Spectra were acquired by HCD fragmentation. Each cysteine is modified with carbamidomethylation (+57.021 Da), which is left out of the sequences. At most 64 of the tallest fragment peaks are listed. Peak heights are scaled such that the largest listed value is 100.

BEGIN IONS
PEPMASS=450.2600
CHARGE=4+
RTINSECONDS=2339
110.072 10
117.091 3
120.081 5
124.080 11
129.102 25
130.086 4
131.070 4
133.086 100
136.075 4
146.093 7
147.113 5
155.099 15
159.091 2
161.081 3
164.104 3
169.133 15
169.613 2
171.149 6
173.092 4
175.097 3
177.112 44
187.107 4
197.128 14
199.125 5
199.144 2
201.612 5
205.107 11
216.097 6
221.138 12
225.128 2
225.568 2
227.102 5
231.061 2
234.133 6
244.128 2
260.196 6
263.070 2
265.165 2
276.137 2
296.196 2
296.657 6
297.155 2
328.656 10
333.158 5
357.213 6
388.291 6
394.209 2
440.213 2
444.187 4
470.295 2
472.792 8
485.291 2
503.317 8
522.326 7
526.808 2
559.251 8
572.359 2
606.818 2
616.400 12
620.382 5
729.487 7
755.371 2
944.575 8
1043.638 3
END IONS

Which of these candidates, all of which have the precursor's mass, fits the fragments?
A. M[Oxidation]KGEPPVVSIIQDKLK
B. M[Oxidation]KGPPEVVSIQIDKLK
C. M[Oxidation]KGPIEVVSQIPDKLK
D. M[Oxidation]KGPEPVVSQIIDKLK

D. Matched b and y ions stand at 14 for A, 13 for B, 6 for C and 16 for D.

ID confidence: 99%
Marked peaks:
| m/z | ion |
|---|---|
| 147.113 | y1 |
| 260.196 | y2 |
| 388.291 | y3 |
| 503.317 | y4 |
| 616.400 | y5 |
| 729.487 | y6 |
| 944.575 | y8 |
| 472.792 | y8 2+ |
| 1043.638 | y9 |
| 522.326 | y9 2+ |
| 620.382 | y11 2+ |
| 276.137 | b2 |
| 333.158 | b3 |
| 559.251 | b5 |
| 328.656 | b6 2+ |
| 755.371 | b7 |
| 129.102 | y1-H2O |
| 130.086 | y1-NH3 |
| 296.196 | int. PVV |
| 357.213 | int. IDK |
| 470.295 | int. IIDK |